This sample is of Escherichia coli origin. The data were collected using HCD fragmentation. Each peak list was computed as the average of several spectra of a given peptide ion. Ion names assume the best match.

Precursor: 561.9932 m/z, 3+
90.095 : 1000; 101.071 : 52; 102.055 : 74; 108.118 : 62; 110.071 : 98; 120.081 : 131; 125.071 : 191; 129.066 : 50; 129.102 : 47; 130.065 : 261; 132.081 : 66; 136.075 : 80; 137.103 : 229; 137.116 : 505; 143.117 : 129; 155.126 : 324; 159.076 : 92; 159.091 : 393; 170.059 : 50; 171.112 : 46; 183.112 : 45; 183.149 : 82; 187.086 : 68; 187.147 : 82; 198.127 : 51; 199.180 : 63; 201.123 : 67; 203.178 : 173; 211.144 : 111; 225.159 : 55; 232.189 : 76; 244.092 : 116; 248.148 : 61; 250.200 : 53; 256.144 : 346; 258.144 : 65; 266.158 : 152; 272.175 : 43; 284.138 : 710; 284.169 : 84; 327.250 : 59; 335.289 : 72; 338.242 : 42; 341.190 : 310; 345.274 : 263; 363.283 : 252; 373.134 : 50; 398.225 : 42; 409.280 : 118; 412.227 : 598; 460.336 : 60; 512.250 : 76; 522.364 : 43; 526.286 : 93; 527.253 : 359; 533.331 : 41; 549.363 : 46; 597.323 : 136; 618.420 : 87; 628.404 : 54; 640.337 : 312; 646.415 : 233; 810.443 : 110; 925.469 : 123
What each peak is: immonium E = 102.055; y1-H2O = 137.116; y1 = 155.126; immonium W = 159.091; b2-H2O = 232.189; internal-DAG = 244.092; b2 = 250.200; y2-H2O = 266.158; y2 = 284.169; a3 = 335.289; y3 = 341.190; b3-H2O = 345.274; b3 = 363.283; internal-DAGE = 373.134; y4 = 412.227; b4 = 460.336; internal-PWID = 512.250; y5 = 527.253; a5 = 618.420; b5-H2O = 628.404; y6 = 640.337; b5 = 646.415; y8 = 810.443; y9 = 925.469
Rank 1: K[Label:13C(6)15N(2)]LLPWIDGLLDAGEK[Label:13C(6)15N(2)]
Probability: 99%
Next best: -
Modifications: a heavy SILAC label on K1 and a heavy SILAC label on K15
Calculated mass: 1682.9578 Da
Bond coverage: 12 of 14
Protein match: Fructose-bisphosphate aldolase class 2 (fbaA, P0AB71)
Location: 115-129
Stretches of unproven order: K1-L2, G8-L9